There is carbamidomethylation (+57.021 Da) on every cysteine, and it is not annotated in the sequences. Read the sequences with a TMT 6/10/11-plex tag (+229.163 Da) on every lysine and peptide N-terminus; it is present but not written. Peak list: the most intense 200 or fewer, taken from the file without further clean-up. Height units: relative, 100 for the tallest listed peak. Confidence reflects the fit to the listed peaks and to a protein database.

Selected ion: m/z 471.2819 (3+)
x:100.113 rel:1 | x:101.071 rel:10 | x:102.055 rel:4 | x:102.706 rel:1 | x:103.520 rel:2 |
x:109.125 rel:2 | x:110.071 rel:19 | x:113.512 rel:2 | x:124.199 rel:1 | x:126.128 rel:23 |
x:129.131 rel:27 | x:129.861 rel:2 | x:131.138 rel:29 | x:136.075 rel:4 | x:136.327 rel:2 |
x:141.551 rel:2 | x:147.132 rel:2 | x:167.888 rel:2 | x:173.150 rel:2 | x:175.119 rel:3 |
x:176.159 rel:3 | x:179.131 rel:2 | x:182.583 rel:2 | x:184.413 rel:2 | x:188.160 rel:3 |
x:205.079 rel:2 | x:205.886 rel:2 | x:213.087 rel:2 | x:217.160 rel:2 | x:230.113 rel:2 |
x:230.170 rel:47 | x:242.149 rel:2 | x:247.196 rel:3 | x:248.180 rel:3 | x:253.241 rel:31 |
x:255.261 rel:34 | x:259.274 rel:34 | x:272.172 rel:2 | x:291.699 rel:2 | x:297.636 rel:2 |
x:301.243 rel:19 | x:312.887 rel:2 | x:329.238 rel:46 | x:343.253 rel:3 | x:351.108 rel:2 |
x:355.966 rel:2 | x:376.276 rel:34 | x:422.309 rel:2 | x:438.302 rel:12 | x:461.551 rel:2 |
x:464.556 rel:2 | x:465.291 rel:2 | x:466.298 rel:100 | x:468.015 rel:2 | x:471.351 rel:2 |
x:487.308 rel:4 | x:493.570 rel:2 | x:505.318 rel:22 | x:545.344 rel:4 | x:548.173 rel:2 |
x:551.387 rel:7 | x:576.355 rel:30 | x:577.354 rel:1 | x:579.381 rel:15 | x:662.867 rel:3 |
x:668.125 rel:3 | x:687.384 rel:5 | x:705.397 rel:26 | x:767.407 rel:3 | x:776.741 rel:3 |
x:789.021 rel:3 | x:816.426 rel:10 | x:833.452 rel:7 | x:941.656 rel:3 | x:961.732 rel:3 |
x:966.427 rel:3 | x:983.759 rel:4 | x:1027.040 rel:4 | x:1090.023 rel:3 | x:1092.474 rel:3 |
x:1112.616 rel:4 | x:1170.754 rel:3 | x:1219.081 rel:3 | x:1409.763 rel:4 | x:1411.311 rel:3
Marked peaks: 376.276 [y(1)], 505.318 [y(2)], 576.355 [y(3)], 705.397 [y(4)], 833.452 [y(5)], 329.238 [b(1)], 466.298 [b(2)], 579.381 [b(3)], 487.308 [y(2)-18], 687.384 [y(4)-18], 816.426 [y(5)-17], 301.243 [a(1)], 438.302 [a(2)], 551.387 [a(3)], 242.149 [int. IQ], 101.071 [imm(Q)], 102.055 [imm(E)], 110.071 [imm(H)], 230.170 [cleaved tag], 126.128 [reporter], 129.131 [reporter], 131.138 [reporter], 577.354 [y(3) M+1]
Match: VHIQEAEK - almost certain
Modifications: only the fixed ones; Chemical formula: C57[13C]8H108N14[15N]2O18; Calculated mass: 1410.8237 Da; Share of listed intensity explained: 67%; Bonds covered: 7 of 7; Protein: Afadin (MGAL_10B075849, A0A8B6HJJ4); Organism: Mytilus galloprovincialis; Neutral mass: 1410.824 Da; Order not shown by the fragments: none

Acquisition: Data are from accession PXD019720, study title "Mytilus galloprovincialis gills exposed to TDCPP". Source organism: Mytilus galloprovincialis. Sample conditions: run type: fraction series; material: gills; mixed conditions: control, solvent control (acetone) and TDCPP 10 µg/L at 7 and 28 days; extract: high pH reversed-phase peptide fraction; fraction: fraction 3. The proteins underwent trypsin digestion. Data acquired on LTQ Orbitrap Elite.